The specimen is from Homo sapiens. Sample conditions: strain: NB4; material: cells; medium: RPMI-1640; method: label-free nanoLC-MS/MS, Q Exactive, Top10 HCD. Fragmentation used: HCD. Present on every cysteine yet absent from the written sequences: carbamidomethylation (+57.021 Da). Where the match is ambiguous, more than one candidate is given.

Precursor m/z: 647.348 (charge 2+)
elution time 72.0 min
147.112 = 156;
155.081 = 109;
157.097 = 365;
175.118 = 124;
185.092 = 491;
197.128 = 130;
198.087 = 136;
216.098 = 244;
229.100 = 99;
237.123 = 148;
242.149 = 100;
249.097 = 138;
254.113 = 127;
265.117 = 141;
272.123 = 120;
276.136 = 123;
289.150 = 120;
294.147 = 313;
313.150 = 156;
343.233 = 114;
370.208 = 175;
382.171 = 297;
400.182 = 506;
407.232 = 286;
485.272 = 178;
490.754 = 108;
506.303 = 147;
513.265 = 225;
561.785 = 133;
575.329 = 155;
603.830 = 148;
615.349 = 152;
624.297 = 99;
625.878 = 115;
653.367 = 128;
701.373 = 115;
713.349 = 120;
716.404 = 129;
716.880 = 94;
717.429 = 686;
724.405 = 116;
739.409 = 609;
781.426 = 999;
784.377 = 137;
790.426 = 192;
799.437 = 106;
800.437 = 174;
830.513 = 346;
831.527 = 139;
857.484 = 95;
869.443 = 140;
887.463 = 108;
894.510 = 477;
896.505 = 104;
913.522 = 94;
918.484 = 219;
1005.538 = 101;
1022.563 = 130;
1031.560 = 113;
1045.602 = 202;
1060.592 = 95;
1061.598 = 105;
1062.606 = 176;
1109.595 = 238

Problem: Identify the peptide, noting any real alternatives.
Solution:
1. SPSQIGAFVLM[Oxidation]K	0.99

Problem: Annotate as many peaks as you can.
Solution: 147.112 y1; 294.147 y2; 407.232 y3; 506.303 y4; 653.367 y5; 724.405 y6; 781.426 y7; 894.510 y8; 1022.563 y9; 1109.595 y10; 603.830 y11++; 185.092 b2; 272.123 b3; 400.182 b4; 513.265 b5; 887.463 b9; 276.136 y2-H2O; 343.233 y3-CH4SO; 717.429 y7-CH4SO; 830.513 y8-CH4SO; 1005.538 y9-NH3; 1045.602 y10-CH4SO; 254.113 b3-H2O; 382.171 b4-H2O; 624.297 b7-NH3; 869.443 b9-H2O; 157.097 a2; 485.272 a5; 615.349 precursor-CH4SO++; 198.087 internal SQ-H2O; 216.098 internal SQ; 242.149 internal QI; 313.150 internal PSQ; 370.208 internal QIGA

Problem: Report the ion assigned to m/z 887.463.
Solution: Identity of m/z 887.463: b9 - the first 9 residues (SPSQIGAFV), charge 1+.